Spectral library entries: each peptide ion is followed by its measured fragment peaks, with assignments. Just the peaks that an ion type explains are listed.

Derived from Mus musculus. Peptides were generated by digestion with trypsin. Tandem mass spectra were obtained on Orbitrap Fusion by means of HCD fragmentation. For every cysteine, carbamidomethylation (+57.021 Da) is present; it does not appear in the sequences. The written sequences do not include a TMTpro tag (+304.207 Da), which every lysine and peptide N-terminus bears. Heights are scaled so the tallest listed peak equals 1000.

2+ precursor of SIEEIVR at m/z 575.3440
<peaks>
m/z 102.055 intensidad 119 [immonium E]
m/z 112.087 intensidad 54 [immonium R-NH3]
m/z 158.092 intensidad 86 [y1-NH3]
m/z 175.119 intensidad 805 [y1]
m/z 257.160 intensidad 243 [y2-NH3]
m/z 274.187 intensidad 73 [y2]
m/z 305.216 intensidad 148 [tag ion]
m/z 372.177 intensidad 133 [int IEE]
m/z 387.272 intensidad 416 [y3]
m/z 392.248 intensidad 81 [b1]
m/z 505.332 intensidad 181 [b2]
m/z 516.314 intensidad 260 [y4]
m/z 634.375 intensidad 276 [b3]
m/z 735.425 intensidad 102 [a4]
m/z 758.440 intensidad 90 [y6]
m/z 763.417 intensidad 1000 [b4]
m/z 876.500 intensidad 431 [b5]
</peaks>
Est. probability: 99%

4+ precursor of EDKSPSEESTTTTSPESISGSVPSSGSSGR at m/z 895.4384
<peaks>
m/z 185.092 intensidad 127 [int SP]
m/z 199.108 intensidad 70 [int PE-CO]
m/z 227.103 intensidad 118 [int PE]
m/z 296.125 intensidad 252 [int PSE-H2O]
m/z 314.135 intensidad 149 [int PSE]
m/z 367.676 intensidad 99 [y8^2+]
m/z 434.259 intensidad 52 [b1]
m/z 534.815 intensidad 94 [b4^2+]
m/z 691.373 intensidad 89 [b7^2+]
m/z 717.315 intensidad 71 [y8-NH3]
m/z 734.344 intensidad 1000 [y8]
m/z 755.901 intensidad 158 [b8^2+]
m/z 799.414 intensidad 87 [b9^2+]
m/z 799.914 intensidad 112 [b9^2+ M+1]
m/z 833.414 intensidad 81 [y9]
m/z 840.936 intensidad 126 [b10-H2O^2+]
m/z 849.941 intensidad 193 [b10^2+]
m/z 891.459 intensidad 97 [b11-H2O^2+]
m/z 900.464 intensidad 196 [b11^2+]
m/z 920.444 intensidad 101 [y10]
m/z 941.981 intensidad 116 [b12-H2O^2+]
m/z 950.996 intensidad 94 [b12^2+]
m/z 977.468 intensidad 228 [y11]
m/z 992.510 intensidad 219 [b13-H2O^2+]
m/z 1001.516 intensidad 74 [b13^2+]
m/z 1036.024 intensidad 248 [b14-H2O^2+]
m/z 1045.027 intensidad 200 [b14^2+]
m/z 1064.497 intensidad 374 [y12]
m/z 1192.584 intensidad 114 [b17-H2O^2+]
</peaks>
Est. probability: 99%

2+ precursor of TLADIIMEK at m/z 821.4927
<peaks>
m/z 305.215 intensidad 398 [tag ion]
m/z 406.264 intensidad 238 [b1]
m/z 451.321 intensidad 607 [y1]
m/z 491.352 intensidad 66 [a2]
m/z 501.339 intensidad 67 [b2-H2O]
m/z 519.348 intensidad 204 [b2]
m/z 580.365 intensidad 308 [y2]
m/z 590.386 intensidad 247 [b3]
m/z 705.412 intensidad 1000 [b4]
m/z 711.405 intensidad 386 [y3]
m/z 790.501 intensidad 60 [a5]
m/z 818.496 intensidad 561 [b5]
m/z 824.488 intensidad 256 [y4]
m/z 931.580 intensidad 599 [b6]
m/z 937.572 intensidad 212 [y5]
m/z 1052.598 intensidad 192 [y6]
m/z 1062.619 intensidad 270 [b7]
m/z 1123.637 intensidad 149 [y7]
m/z 1191.663 intensidad 198 [b8]
</peaks>
Est. probability: 99%

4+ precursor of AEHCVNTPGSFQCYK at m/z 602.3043
<peaks>
m/z 101.072 intensidad 138 [immonium Q]
m/z 110.072 intensidad 309 [immonium H]
m/z 120.081 intensidad 722 [immonium F]
m/z 136.076 intensidad 435 [immonium Y]
m/z 155.082 intensidad 77 [int PG]
m/z 186.125 intensidad 184 [int VN-CO]
m/z 214.120 intensidad 147 [int VN]
m/z 224.104 intensidad 131 [int PGS-H2O]
m/z 242.114 intensidad 63 [int PGS]
m/z 305.216 intensidad 121 [tag ion]
m/z 307.697 intensidad 66 [y2^2+]
m/z 321.682 intensidad 118 [b3^2+]
m/z 401.699 intensidad 587 [b4^2+]
m/z 451.233 intensidad 298 [b5^2+]
m/z 451.323 intensidad 1000 [y1]
m/z 505.299 intensidad 182 [b2]
m/z 508.255 intensidad 451 [b6^2+]
m/z 549.775 intensidad 299 [b7-H2O^2+]
m/z 558.779 intensidad 328 [b7^2+]
m/z 614.387 intensidad 583 [y2]
m/z 635.815 intensidad 72 [b9^2+]
m/z 642.358 intensidad 204 [b3]
m/z 670.329 intensidad 294 [b10-H2O^2+]
m/z 679.332 intensidad 126 [b10^2+]
m/z 774.419 intensidad 321 [y3]
m/z 802.385 intensidad 86 [b4]
m/z 901.458 intensidad 132 [b5]
m/z 1015.504 intensidad 136 [b6]
m/z 1098.541 intensidad 76 [b7-H2O]
m/z 1116.547 intensidad 87 [b7]
</peaks>
Est. probability: 99%

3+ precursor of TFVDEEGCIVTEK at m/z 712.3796
<peaks>
m/z 102.055 intensidad 201 [immonium E]
m/z 218.060 intensidad 73 [int GC]
m/z 245.078 intensidad 193 [int DE]
m/z 305.216 intensidad 260 [tag ion]
m/z 406.265 intensidad 112 [b1]
m/z 451.322 intensidad 1000 [y1]
m/z 535.325 intensidad 76 [b2-H2O]
m/z 553.332 intensidad 313 [b2]
m/z 562.356 intensidad 121 [y2-H2O]
m/z 580.366 intensidad 413 [y2]
m/z 652.402 intensidad 615 [b3]
m/z 681.413 intensidad 807 [y3]
m/z 767.430 intensidad 583 [b4]
m/z 780.483 intensidad 414 [y4]
m/z 868.475 intensidad 79 [a5]
m/z 896.472 intensidad 590 [b5]
m/z 1025.514 intensidad 151 [b6]
m/z 1082.535 intensidad 278 [b7]
m/z 1214.567 intensidad 127 [a8]
m/z 1242.565 intensidad 231 [b8]
</peaks>
Est. probability: 99%